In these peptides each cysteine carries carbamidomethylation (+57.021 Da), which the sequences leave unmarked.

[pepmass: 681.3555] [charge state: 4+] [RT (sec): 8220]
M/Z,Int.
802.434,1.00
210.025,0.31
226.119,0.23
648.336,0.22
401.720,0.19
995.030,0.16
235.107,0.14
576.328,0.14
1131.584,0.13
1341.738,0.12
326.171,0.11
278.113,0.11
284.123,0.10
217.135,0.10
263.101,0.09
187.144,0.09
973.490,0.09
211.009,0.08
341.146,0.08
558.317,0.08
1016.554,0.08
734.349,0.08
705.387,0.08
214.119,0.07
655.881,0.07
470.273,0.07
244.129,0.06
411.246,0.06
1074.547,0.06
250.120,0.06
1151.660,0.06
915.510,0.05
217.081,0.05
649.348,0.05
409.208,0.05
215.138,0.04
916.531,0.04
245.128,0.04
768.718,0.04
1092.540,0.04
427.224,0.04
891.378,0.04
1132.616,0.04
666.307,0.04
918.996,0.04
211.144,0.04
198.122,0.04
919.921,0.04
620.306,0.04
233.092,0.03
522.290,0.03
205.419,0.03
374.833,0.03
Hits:
#1 GSVVNYNPPLGPADPLDTIPFFVHR	0.90
PTMs: none
Calculated monoisotopic mass: 2721.3915 Da
Mass error: +0.5 ppm
Intensity explained: 63%
Backbone bonds with an ion: 11 of 24
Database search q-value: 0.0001
Stretches of unproven order: G1-V3, V4-Y6, P8-D14, P15-L16, V23-R25
Peaks accounted for: {"187.14": "int TI-CO", "211.14": "int PL", "214.12": "int VN", "215.14": "int TI", "217.08": "int DT", "217.14": "int PF-CO", "226.12": "b3-H2O", "244.13": "b3", "245.13": "int PF", "250.12": "int NY-CO", "278.11": "int NY", "284.12": "int PAD", "326.17": "int DPL", "341.15": "int GPAD", "401.72": "y6++", "411.25": "y3", "558.32": "y4", "620.31": "b6", "705.39": "y5", "734.35": "b7", "802.43": "y6", "915.51": "y7", "995.03": "y18++", "1016.55": "y8", "1131.58": "y9", "1341.74": "y11"}

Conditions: The study's record names Leishmania tarentolae and Trypanosoma cruzi cruzi. Proteolysis was carried out with trypsin. The mass spectrometer used for acquisition was Q Exactive.